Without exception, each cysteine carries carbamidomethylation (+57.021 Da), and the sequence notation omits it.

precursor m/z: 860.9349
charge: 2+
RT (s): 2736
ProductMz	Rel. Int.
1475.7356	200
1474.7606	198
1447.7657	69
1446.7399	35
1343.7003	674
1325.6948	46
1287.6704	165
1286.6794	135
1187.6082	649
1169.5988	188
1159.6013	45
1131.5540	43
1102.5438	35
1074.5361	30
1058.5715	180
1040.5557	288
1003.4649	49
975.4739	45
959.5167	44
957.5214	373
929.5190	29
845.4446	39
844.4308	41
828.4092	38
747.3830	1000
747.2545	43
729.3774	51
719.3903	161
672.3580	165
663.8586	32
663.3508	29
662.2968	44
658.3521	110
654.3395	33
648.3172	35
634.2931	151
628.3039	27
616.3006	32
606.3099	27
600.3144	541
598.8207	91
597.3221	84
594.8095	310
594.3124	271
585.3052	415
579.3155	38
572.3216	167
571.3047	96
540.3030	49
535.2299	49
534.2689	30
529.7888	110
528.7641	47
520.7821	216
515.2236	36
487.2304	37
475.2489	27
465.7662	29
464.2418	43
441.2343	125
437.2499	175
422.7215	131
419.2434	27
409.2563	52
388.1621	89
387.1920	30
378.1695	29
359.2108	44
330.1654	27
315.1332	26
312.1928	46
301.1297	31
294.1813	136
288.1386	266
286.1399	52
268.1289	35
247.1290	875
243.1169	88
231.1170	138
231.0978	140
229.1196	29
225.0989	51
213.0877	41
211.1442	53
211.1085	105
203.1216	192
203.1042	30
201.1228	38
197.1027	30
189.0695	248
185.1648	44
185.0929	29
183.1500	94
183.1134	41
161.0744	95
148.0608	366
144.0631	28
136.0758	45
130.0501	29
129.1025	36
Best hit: IVSHYFPLTEVGMVE (0.98)
Theoretical neutral mass: 1719.8542 Da
Precursor mass error: +0.6 ppm
Intensity explained: 80%
Cleavages seen: 11 of 14
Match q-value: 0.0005
Protein match: Gap junction alpha-8 protein (GJA8, P48165)
Location: 274-288
Species: Homo sapiens
Order not shown by the fragments: I1-H4
Peak labels: 747.3830: b6, 247.1290: y2, 1343.7003: b12, 1187.6082: b10, 600.3144: b5, 585.3052: b10-H2O 2+, 957.5214: b8, 148.0608: y1, 594.8095: b10 2+ 13C, 1040.5557: b9-H2O, 594.3124: b10 2+, 288.1386: VGM internal, 189.0695: GM internal, 520.7821: b9-H2O 2+, 203.1216: MV-CO internal, 1169.5988: b10-H2O, 1058.5715: b9, 437.2499: b4, 572.3216: a5, 672.3580: b12 2+, 719.3903: a6, 231.0978: TE internal, 231.1170: MV internal, 294.1813: PLT-H2O internal, 1286.6794: b11, 422.7215: b7 2+, 441.2343: PLTE internal, 529.7888: b9 2+, 161.0744: GM-CO internal, 183.1500: PL-CO internal, 388.1621: SHY internal, 597.3221: PLTEVG internal, 211.1442: PL internal, 409.2563: a4, 286.1399: EVG internal, 729.3774: b6-H2O, 225.0989: SH internal, 535.2299: SHYF internal, 540.3030: PLTEV internal, 312.1928: PLT internal, 1325.6948: b12-H2O, 136.0758: imm(Y), 185.1648: a2, 213.0877: TE-H2O internal, 844.4308: b7, 487.2304: VSHY internal, 268.1289: EVG-H2O internal, 663.8586: b12-H2O 2+ 13C, 301.1297: HY internal, 197.1027: SH-CO internal, 203.1042: TE-CO internal, 929.5190: a8, 663.3508: b12-H2O 2+, 378.1695: y3, 229.1196: y2-H2O, 130.0501: y1-H2O, 330.1654: TEV internal, 419.2434: b4-H2O

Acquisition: Species sampled: Homo sapiens. The sample: material: lens fiber cells; extract: urea-insoluble fraction. The enzyme used for digestion was trypsin. Setup: Q Exactive, HCD.